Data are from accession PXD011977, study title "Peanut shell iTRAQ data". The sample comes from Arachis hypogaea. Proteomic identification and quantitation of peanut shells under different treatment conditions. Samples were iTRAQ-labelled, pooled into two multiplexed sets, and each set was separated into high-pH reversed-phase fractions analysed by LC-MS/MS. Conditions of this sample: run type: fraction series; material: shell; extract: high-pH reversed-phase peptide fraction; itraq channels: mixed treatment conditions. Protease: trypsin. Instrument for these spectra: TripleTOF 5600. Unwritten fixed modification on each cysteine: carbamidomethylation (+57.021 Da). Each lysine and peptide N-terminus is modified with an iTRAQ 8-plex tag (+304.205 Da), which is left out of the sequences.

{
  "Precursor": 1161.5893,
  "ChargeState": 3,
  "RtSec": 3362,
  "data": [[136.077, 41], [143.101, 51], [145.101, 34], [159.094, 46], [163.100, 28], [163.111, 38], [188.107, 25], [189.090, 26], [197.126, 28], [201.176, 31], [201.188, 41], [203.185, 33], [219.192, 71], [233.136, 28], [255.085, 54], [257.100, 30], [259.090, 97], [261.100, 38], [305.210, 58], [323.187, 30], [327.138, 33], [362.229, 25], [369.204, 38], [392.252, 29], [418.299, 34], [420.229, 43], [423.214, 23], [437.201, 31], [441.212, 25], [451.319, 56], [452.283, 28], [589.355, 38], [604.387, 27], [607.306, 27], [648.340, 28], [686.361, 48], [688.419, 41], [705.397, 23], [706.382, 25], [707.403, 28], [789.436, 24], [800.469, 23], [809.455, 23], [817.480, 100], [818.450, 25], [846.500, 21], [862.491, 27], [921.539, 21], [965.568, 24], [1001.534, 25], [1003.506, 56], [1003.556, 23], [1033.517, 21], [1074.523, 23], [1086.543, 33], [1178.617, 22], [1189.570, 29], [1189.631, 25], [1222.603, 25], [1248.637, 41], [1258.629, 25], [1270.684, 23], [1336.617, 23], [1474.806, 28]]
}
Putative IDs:
- GLNVEGEADSWDFGVGAGFYLNATQEK	highly likely
Elemental formula: C142[13C]14H232N38[15N]2O50; Mass error: +6.0 ppm; Bonds covered: 10 of 26; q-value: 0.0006; Residues whose order the peaks leave open: L2-N3, G6-E7, A8-D9, S10-A17, G18-F19, Y20-A23, T24-E26
Peaks accounted for: 451.319: y1 +K, 809.455: y4 +TQE, 1270.684: y8, 1474.806: y10 +GF, 362.229: b1 +G, 589.355: b3 +LN, 688.419: b4 +V, 817.480: b5 +E, 1003.556: b7 +GE, 1189.570: b9 +AD, 862.491: y5-H2O, 1258.629: b10-H2O, 136.077: Y immonium, 159.094: W immonium, 305.210: whole tag